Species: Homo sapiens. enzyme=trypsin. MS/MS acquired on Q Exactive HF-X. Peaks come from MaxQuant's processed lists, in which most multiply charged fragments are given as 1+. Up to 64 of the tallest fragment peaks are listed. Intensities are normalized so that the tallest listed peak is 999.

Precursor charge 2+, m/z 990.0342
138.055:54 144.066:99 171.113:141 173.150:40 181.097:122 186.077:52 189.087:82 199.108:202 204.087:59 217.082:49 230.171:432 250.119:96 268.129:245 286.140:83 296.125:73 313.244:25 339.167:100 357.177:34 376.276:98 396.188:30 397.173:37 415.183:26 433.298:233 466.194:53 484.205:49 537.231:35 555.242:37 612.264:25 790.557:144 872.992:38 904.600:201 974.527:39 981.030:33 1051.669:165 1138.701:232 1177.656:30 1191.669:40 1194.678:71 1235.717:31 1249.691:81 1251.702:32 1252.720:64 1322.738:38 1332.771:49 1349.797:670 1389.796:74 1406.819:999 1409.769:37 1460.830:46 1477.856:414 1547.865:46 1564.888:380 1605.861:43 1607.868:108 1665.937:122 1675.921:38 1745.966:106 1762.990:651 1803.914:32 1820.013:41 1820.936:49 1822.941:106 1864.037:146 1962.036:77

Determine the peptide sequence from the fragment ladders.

With a charge of 2+, the precursor at m/z 990.0342 amounts to 1978.054 Da as a neutral molecule.

We read the y series from the C-terminus, starting from water plus a proton (19.018):
y1 376.276: +357.258 = K(+229.16)
y2 433.298: +57.022 = G
y3 790.557: +357.259 = K(+229.16)
y4 904.600: +114.043 = N
y5 1051.669: +147.069 = F
y6 1138.701: +87.032 = S
y8 1349.797: +211.096 = a gap (could be N + P, in either order)
y9 1406.819: +57.022 = G
y10 1477.856: +71.037 = A
y11 1564.888: +87.032 = S
y12 1665.937: +101.049 = T
y13 1762.990: +97.053 = P
y14 1864.037: +101.047 = T
Difference between MH+ and the last y ion: 115.02 = D

Start at 1.007 (a proton) and follow the b series from the N-terminus:
b2 217.082: +216.075 = a gap (could be D + T, or E + S, in either order)
b4 415.183: +198.101 = a gap (could be P + T, in either order)

So far the sequence reads DTPTSAG[211.096]SFNK[+229.1629]GK[+229.1629], with masses in place of the unread parts.

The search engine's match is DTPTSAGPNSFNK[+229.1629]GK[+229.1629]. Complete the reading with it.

PN weighs 211.096, for the gap of 211.096.
The whole peptide comes to 1978.053 Da, against 1978.054 measured.

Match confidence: 0.99
Labelled peaks: y_9 at 1406.819; y_8 at 1349.797; y_13 at 1762.990; whole tag at 230.171; y_10 at 1477.856; y_11 at 1564.888; y_2 at 433.298; y_6 at 1138.701; int. TP at 199.108; y_4 at 904.600; y_5 at 1051.669; y_14 at 1864.037; y_3 at 790.557; int. TP-CO at 171.113; y_12 at 1665.937; int. TP-H2O at 181.097; y_13-NH3 at 1745.966; y_1 at 376.276; a_3 at 286.140; a_2 at 189.087; y_9-NH3 at 1389.796; b_3-H2O at 296.125; b_5-H2O at 484.205; b_2 at 217.082; y_8-NH3 at 1332.771; y_11-NH3 at 1547.865; y_10-NH3 at 1460.830; y_13-H2O^2 at 872.992; b_6-H2O at 555.242; b_4-H2O at 397.173; int. PTSA at 357.177; prec-H2O^2 at 981.030; y_7-NH3 at 1235.717; b_4 at 415.183; b_7-H2O at 612.264